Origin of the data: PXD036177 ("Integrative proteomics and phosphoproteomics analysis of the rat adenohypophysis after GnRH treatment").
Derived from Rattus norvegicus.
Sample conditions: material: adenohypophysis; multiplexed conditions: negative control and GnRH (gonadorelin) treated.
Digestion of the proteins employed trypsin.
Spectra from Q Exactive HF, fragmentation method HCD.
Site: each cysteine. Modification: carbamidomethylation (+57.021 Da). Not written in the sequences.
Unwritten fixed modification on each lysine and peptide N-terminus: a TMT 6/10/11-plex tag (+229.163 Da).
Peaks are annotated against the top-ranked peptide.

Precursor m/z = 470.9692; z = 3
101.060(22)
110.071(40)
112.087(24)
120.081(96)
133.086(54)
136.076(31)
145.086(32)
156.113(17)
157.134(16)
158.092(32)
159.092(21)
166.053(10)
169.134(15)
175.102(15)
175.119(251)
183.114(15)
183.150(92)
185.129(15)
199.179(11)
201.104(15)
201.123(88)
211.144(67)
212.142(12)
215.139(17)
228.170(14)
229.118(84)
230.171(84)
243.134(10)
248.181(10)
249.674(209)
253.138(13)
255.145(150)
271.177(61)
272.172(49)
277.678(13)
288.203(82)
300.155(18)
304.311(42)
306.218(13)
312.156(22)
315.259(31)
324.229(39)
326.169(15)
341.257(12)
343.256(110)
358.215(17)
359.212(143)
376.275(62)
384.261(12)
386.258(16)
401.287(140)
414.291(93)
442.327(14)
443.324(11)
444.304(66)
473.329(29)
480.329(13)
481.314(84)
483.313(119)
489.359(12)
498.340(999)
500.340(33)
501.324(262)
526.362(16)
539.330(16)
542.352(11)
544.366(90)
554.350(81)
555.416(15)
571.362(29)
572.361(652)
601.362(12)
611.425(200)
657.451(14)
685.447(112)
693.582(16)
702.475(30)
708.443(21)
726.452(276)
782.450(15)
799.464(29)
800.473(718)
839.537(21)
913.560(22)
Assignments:
175.119,y1 +R
288.203,y2 +L
401.287,y3 +L
498.340,y4 +P
249.674,y4^2
611.425,y5 +L
306.218,y5^2
726.452,y6 +D
839.537,y7 +L
343.256,b1 +L
414.291,b2 +A
501.324,b3 +S
572.361,b4 +A
685.447,b5 +L
800.473,b6 +D
913.560,b7 +L
158.092,y1-NH3
271.177,y2-NH3
384.261,y3-NH3
480.329,y4-H2O
481.314,y4-NH3
708.443,y6-H2O
483.313,b3-H2O
554.350,b4-H2O
315.259,a1
473.329,a3
544.366,a4
657.451,a5
157.134,internal-AL-CO
183.150,internal-LP-CO
185.129,internal-AL
201.123,internal-LD-CO
211.144,internal-LP
229.118,internal-LD
300.155,internal-ALD
324.229,internal-LPL
326.169,internal-DLP
112.087,imm(R-NH3)
230.171,cleaved tag
Interpretation: LASALDLPLLR
Probability correct: 99%
Share of listed intensity explained: 80%
Bond coverage: 10 of 10
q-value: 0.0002
Observed mass: 1409.886 Da